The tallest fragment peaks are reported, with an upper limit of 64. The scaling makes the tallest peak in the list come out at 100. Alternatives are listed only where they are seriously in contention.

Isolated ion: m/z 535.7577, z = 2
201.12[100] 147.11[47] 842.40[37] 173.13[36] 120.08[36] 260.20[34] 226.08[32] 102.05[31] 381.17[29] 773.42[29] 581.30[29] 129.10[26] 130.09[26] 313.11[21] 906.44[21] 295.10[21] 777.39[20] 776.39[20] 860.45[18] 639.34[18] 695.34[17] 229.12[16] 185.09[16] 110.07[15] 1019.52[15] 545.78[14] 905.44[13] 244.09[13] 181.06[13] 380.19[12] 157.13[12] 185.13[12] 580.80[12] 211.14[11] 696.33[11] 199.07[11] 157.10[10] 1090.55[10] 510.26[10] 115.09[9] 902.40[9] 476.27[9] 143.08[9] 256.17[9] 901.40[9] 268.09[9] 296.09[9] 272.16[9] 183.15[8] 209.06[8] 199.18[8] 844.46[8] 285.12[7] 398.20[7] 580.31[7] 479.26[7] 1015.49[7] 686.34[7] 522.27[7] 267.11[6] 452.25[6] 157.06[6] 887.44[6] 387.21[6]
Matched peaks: 147.11 y1 +K | 452.25 y4 +AYA | 580.31 y5 +Q | 695.34 y6 +D | 842.40 y7 +F | 229.12 b2 +DL | 129.10 y1-H2O | 130.09 y1-NH3 | 201.12 a2 | 120.08 immonium F
Call: DLFDQAYAK
Conf.: 0.90
Other candidates: -
Modifications: none; Molecular formula: C49H71N11O16; Monoisotopic mass: 1069.5080 Da; Mass error: -6.7 ppm; Intensity explained: 30%; Bonds covered: 5 of 8; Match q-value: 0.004; Precursor neutral mass: 1069.501 Da

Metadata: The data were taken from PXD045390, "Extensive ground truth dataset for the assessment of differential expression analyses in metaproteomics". Proteins were proteolysed with trypsin. How were the spectra acquired? On Orbitrap Exploris 480, using HCD.